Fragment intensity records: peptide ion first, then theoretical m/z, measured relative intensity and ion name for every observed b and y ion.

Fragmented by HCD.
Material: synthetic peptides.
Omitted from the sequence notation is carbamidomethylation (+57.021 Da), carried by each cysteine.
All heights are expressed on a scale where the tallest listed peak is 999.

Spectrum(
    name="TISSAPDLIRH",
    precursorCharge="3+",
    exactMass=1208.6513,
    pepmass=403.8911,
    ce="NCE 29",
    peaks={156.08: (170, "y(1)"), 215.14: (150, "b(2)"), 269.68: (30, "y(4)++"), 312.18: (80, "y(2)"), 327.19: (20, "y(5)++"), 375.72: (999, "y(6)++"), 411.24: (200, "y(7)++"), 425.26: (110, "y(3)"), 454.75: (40, "y(8)++"), 498.27: (110, "y(9)++"), 538.35: (150, "y(4)"), 653.37: (150, "y(5)"), 750.43: (400, "y(6)"), 821.46: (50, "y(7)"), 908.49: (10, "y(8)")}
)

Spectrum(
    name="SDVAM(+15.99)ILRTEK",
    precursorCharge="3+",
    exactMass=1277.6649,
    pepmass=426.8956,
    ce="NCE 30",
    peaks={147.11: (330, "y(1)"), 203.07: (490, "b(2)"), 302.13: (50, "b(3)"), 323.70: (20, "y(5)++"), 377.20: (60, "y(3)"), 380.24: (80, "y(6)++"), 453.76: (410, "y(7)++"), 489.28: (999, "y(8)++"), 538.81: (579, "y(9)++"), 596.32: (210, "y(10)++"), 646.39: (310, "y(5)"), 759.47: (360, "y(6)"), 906.51: (100, "y(7)"), 977.54: (80, "y(8)")}
)

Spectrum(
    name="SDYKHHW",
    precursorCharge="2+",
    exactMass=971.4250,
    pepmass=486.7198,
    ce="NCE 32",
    peaks={203.07: (210, "b(2)"), 205.10: (370, "y(1)"), 304.16: (130, "y(4)++"), 342.16: (999, "y(2)"), 385.69: (859, "y(5)++"), 443.20: (380, "y(6)++"), 479.21: (599, "y(3)"), 607.31: (400, "y(4)"), 631.28: (160, "b(5)"), 768.34: (210, "b(6)"), 770.37: (430, "y(5)")}
)

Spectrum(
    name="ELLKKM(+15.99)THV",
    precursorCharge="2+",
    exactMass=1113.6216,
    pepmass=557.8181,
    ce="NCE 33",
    peaks={243.13: (959, "b(2)"), 255.15: (360, "y(2)"), 356.19: (200, "y(3)"), 380.21: (140, "y(6)++"), 436.75: (599, "y(7)++"), 493.30: (280, "y(8)++"), 499.28: (999, "b(8)++"), 503.23: (250, "y(4)"), 631.32: (529, "y(5)"), 759.42: (569, "y(6)"), 872.50: (380, "y(7)")}
)

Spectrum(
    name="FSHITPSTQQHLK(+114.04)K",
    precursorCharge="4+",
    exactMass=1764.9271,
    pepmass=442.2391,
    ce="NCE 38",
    peaks={147.11: (420, "y(1)"), 372.17: (999, "b(3)"), 389.25: (629, "y(2)"), 485.25: (180, "b(4)"), 498.78: (100, "y(7)++"), 502.33: (300, "y(3)"), 542.30: (260, "y(8)++"), 586.30: (130, "b(5)"), 590.83: (190, "y(9)++"), 639.39: (450, "y(4)"), 767.45: (100, "y(5)"), 895.51: (100, "y(6)"), 996.56: (90, "y(7)"), 1083.59: (100, "y(8)")}
)

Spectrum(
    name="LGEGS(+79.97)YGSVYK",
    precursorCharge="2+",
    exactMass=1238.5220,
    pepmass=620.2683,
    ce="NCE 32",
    peaks={147.11: (799, "y(1)"), 171.11: (969, "b(2)"), 300.16: (220, "b(3)"), 310.18: (649, "y(2)"), 409.24: (200, "y(3)"), 496.28: (230, "y(4)"), 553.30: (999, "y(5)"), 716.36: (470, "y(6)"), 1126.45: (519, "y(10)")}
)

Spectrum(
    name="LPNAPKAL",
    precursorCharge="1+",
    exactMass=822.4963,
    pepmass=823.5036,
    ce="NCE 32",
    peaks={211.14: (80, "b(2)"), 325.19: (240, "b(3)"), 331.23: (100, "y(3)"), 396.22: (450, "b(4)"), 428.29: (999, "y(4)"), 493.28: (60, "b(5)"), 499.32: (240, "y(5)"), 613.37: (130, "y(6)"), 621.37: (170, "b(6)"), 692.41: (290, "b(7)"), 710.42: (400, "y(7)")}
)

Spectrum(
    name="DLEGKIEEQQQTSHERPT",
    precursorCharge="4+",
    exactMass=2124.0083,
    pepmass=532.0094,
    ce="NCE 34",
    peaks={120.07: (999, "y(1)"), 217.12: (504, "y(2)"), 229.12: (636, "b(2)"), 320.16: (242, "y(5)++"), 358.16: (81, "b(3)"), 363.68: (131, "y(6)++"), 373.22: (192, "y(3)"), 414.20: (151, "y(7)++"), 478.23: (71, "y(8)++"), 502.26: (414, "y(4)"), 570.95: (172, "y(14)+++"), 589.96: (504, "y(15)+++"), 606.29: (182, "y(10)++"), 632.97: (333, "y(16)+++"), 639.32: (333, "y(5)"), 670.81: (282, "y(11)++"), 700.34: (40, "b(12)++"), 726.35: (525, "y(6)"), 735.33: (515, "y(12)++"), 791.88: (394, "y(13)++"), 827.40: (404, "y(7)"), 955.46: (192, "y(8)"), 1083.52: (40, "y(9)")}
)

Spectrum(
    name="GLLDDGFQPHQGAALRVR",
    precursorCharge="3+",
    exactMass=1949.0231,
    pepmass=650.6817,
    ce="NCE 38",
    peaks={171.11: (280, "b(2)"), 175.12: (250, "y(1)"), 274.19: (70, "y(2)"), 284.20: (20, "b(3)"), 371.74: (20, "y(7)++"), 430.29: (20, "y(3)"), 435.77: (90, "y(8)++"), 504.30: (240, "y(9)++"), 543.37: (20, "y(4)"), 552.82: (939, "y(10)++"), 616.85: (90, "y(11)++"), 685.45: (20, "y(6)"), 690.39: (120, "y(12)++"), 718.90: (999, "y(13)++"), 742.47: (140, "y(7)"), 776.41: (490, "y(14)++"), 833.92: (490, "y(15)++"), 870.53: (150, "y(8)"), 890.47: (250, "y(16)++"), 1007.59: (60, "y(9)"), 1104.64: (150, "y(10)")}
)

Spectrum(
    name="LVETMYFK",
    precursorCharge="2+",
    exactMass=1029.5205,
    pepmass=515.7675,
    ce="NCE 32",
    peaks={147.11: (100, "y(1)"), 213.16: (360, "b(2)"), 294.18: (310, "y(2)"), 342.20: (30, "b(3)"), 457.24: (230, "y(3)"), 588.29: (120, "y(4)"), 689.33: (250, "y(5)"), 818.38: (999, "y(6)"), 917.44: (270, "y(7)")}
)

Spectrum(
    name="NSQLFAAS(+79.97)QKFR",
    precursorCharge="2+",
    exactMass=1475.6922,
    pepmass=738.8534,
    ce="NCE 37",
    peaks={175.12: (839, "y(1)"), 202.08: (350, "b(2)"), 322.19: (200, "y(2)"), 330.14: (999, "b(3)"), 443.22: (280, "b(4)"), 450.28: (120, "y(3)"), 578.34: (170, "y(4)")}
)

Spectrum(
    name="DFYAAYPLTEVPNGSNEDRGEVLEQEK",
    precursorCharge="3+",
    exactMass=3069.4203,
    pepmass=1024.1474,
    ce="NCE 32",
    peaks={147.11: (30, "y(1)"), 263.10: (390, "b(2)"), 276.16: (60, "y(2)"), 404.21: (110, "y(3)"), 426.17: (569, "b(3)"), 497.20: (519, "b(4)"), 533.26: (120, "y(4)"), 568.24: (480, "b(5)"), 646.34: (100, "y(5)"), 731.30: (70, "b(6)"), 745.41: (50, "y(6)"), 795.37: (30, "y(14)++"), 828.36: (30, "b(7)"), 852.40: (20, "y(15)++"), 900.92: (619, "y(16)++"), 931.47: (30, "y(8)"), 941.44: (10, "b(8)"), 950.46: (160, "y(17)++"), 1014.98: (90, "y(18)++"), 1065.50: (160, "y(19)++"), 1087.57: (120, "y(9)"), 1122.04: (60, "y(20)++"), 1170.57: (999, "y(21)++"), 1202.60: (40, "y(10)"), 1252.10: (170, "y(22)++"), 1287.62: (70, "y(23)++"), 1323.14: (50, "y(24)++"), 1445.69: (10, "y(12)"), 1532.72: (20, "y(13)"), 1589.74: (30, "y(14)"), 1703.78: (20, "y(15)"), 1800.84: (390, "y(16)"), 1899.90: (40, "y(17)")}
)

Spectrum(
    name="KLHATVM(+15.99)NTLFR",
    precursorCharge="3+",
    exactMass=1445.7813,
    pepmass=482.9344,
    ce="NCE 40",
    peaks={175.12: (999, "y(1)"), 218.14: (40, "y(3)++"), 225.64: (20, "b(4)++"), 242.19: (80, "b(2)"), 276.17: (90, "b(5)++"), 322.19: (619, "y(2)"), 325.70: (50, "b(6)++"), 379.25: (120, "b(3)"), 435.27: (569, "y(3)"), 450.28: (50, "b(4)"), 536.32: (320, "y(4)"), 551.33: (130, "b(5)"), 650.36: (539, "y(5)"), 797.40: (100, "y(6)")}
)

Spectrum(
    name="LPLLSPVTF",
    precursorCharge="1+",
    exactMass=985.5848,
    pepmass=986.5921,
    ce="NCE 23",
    peaks={211.14: (40, "b(2)"), 267.13: (50, "y(2)"), 324.23: (150, "b(3)"), 437.31: (160, "b(4)"), 463.26: (789, "y(4)"), 524.34: (999, "b(5)"), 550.29: (519, "y(5)"), 621.40: (40, "b(6)"), 663.37: (200, "y(6)"), 720.47: (609, "b(7)"), 776.46: (40, "y(7)"), 821.51: (509, "b(8)"), 873.51: (120, "y(8)")}
)